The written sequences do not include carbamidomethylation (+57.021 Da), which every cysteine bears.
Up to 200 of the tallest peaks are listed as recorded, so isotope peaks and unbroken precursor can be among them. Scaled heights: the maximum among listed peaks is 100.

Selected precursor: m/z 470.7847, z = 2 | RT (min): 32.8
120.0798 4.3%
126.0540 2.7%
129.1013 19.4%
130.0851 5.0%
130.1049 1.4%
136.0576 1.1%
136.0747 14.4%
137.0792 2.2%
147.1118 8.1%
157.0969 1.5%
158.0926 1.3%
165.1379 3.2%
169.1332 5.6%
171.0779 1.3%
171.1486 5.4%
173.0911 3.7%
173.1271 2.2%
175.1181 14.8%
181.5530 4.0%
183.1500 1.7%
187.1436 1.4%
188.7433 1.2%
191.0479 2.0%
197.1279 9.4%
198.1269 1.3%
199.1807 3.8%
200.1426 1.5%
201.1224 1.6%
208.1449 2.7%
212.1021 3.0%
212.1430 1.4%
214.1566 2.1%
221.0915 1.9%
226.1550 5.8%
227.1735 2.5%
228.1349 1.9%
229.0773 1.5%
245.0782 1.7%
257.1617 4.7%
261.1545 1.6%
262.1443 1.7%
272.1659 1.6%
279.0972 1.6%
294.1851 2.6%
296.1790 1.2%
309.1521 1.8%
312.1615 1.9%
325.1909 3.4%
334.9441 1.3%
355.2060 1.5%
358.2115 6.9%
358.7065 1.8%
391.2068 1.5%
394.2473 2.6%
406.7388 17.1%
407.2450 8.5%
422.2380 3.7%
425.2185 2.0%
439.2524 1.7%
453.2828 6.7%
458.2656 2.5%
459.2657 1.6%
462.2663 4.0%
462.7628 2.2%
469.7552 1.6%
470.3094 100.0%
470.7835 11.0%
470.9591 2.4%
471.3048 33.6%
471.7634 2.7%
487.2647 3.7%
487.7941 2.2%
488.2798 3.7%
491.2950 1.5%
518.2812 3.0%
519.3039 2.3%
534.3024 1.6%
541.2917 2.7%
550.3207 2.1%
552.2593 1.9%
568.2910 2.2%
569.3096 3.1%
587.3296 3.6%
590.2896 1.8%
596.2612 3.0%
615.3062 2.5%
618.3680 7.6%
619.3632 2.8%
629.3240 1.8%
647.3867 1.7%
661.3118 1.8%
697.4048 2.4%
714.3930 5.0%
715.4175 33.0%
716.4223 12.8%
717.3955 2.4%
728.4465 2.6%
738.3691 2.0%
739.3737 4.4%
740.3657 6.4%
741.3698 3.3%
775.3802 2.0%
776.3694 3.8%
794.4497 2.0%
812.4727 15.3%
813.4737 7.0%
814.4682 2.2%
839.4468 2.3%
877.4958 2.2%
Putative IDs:
* KPPPNLFK (very strong, 99%)
Chemical formula: C46H73N11O10 | Monoisotopic mass: 939.5542 Da | Mass error: +0.7 ppm | Share of listed intensity explained: 32% | Source protein: Calpain-2 catalytic subunit (CAPN2, P17655) | Neutral mass: 939.555 Da | Order not fixed by the main ion series: none
Annotated peaks: 147.1118 is y1, 294.1851 is y2, 261.1545 is y4^2, 618.3680 is y5, 715.4175 is y6, 358.2115 is y6^2, 812.4727 is y7, 406.7388 is y7^2, 226.1550 is b2, 534.3024 is b5, 647.3867 is b6, 794.4497 is b7, 129.1013 is y1-H2O, 130.0851 is y1-NH3, 208.1449 is b2-H2O, 462.2663 is prec-NH3^2, 470.7835 is prec^2, 422.2380 is internal PPNL, 569.3096 is internal PPNLF, 120.0798 is immonium F, 130.1049 is y1-H2O isotope, 716.4223 is y6 isotope, 813.4737 is y7 isotope

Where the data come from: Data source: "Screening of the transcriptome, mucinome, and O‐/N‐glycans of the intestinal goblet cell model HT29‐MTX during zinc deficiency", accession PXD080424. Taxonomy: Homo sapiens. Proteolytic enzyme: trypsin. Precursors were fragmented using HCD; instrument: Orbitrap Eclipse.